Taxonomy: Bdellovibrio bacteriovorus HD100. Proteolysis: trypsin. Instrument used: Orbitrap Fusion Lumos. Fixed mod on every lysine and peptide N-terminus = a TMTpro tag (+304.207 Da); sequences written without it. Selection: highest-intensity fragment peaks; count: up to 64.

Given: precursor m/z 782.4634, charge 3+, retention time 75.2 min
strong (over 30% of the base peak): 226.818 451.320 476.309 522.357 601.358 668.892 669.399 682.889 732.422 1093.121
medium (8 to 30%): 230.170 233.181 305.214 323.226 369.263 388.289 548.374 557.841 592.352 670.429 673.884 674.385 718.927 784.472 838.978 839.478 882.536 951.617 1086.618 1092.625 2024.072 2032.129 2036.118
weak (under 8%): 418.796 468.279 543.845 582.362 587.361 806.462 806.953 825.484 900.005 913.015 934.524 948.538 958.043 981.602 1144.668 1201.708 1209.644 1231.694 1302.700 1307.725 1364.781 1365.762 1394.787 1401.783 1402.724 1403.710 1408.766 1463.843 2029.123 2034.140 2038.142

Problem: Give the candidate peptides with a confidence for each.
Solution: KVDYSYVVNFAK
Estimated confidence: almost certain

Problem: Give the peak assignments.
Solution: [(451.32, "y(1)"), (522.36, "y(2)"), (882.54, "y(5)"), (981.60, "y(6)"), (1144.67, "y(7)"), (1231.69, "y(8)"), (369.26, "b(1)++"), (418.80, "b(2)++"), (951.62, "b(3)"), (476.31, "b(3)++"), (557.84, "b(4)++"), (1201.71, "b(5)"), (601.36, "b(5)++"), (1364.78, "b(6)"), (682.89, "b(6)++"), (1463.84, "b(7)"), (732.42, "b(7)++"), (838.98, "b(9)++"), (592.35, "b(5)-H2O++"), (673.88, "b(6)-H2O++"), (305.21, "whole tag"), (674.39, "b(6)-H2O++ isotope"), (839.48, "b(9)++ isotope")]

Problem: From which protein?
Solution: Nucleoside-diphosphate-sugar epimerases (Bd1175, Q6MNR3), residues 93 to 104.